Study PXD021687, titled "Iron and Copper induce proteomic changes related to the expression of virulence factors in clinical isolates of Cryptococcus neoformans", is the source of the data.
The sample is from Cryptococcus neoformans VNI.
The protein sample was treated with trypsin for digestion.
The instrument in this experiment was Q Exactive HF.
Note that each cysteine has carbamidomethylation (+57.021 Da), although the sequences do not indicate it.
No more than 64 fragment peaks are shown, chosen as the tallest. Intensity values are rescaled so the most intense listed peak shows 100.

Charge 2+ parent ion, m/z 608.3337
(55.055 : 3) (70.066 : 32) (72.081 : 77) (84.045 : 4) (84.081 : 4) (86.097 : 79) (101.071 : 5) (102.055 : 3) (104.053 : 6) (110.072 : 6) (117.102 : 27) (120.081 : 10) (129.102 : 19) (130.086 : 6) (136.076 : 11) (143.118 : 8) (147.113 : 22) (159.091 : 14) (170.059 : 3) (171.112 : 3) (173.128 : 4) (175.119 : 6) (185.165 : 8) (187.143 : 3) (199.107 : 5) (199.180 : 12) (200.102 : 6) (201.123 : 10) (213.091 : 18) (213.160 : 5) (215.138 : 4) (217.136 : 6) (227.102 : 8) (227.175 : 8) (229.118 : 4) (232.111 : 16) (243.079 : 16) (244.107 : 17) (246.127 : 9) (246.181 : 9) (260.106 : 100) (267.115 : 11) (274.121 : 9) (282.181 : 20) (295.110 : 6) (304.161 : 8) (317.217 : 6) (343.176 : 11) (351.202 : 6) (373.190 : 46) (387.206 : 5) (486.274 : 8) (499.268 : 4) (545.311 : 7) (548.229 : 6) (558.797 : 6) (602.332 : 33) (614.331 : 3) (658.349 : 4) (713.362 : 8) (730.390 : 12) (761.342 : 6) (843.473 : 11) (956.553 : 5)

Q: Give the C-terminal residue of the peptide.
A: Lysine, i.e. K.

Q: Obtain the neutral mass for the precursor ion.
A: Taking the proton mass 1.00728 off the m/z and then multiplying by 2 gives 1214.653 Da.

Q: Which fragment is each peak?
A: {"70.066": "imm P", "72.081": "imm V", "84.045": "imm Q-NH3", "84.081": "imm K-NH3", "86.097": "imm L/I", "101.071": "imm Q", "104.053": "imm M", "129.102": "y1-H2O", "130.086": "y1-NH3", "143.118": "int. AV-CO", "147.113": "y1", "171.112": "int. AV", "199.180": "int. IL-CO", "227.175": "int. IL", "232.111": "a2", "246.127": "int. CI-CO", "246.181": "y2", "260.106": "b2", "274.121": "int. CI", "317.217": "y3", "373.190": "b3", "387.206": "int. CIL", "486.274": "b4", "545.311": "y5", "558.797": "y10++", "602.332": "y6", "614.331": "b5", "713.362": "y7-NH3", "730.390": "y7", "843.473": "y8", "956.553": "y9"}

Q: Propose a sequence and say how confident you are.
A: VCILQGPMAVK - 99%

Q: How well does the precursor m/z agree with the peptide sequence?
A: By calculation the m/z is 608.3330, which means an error of +1.1 ppm.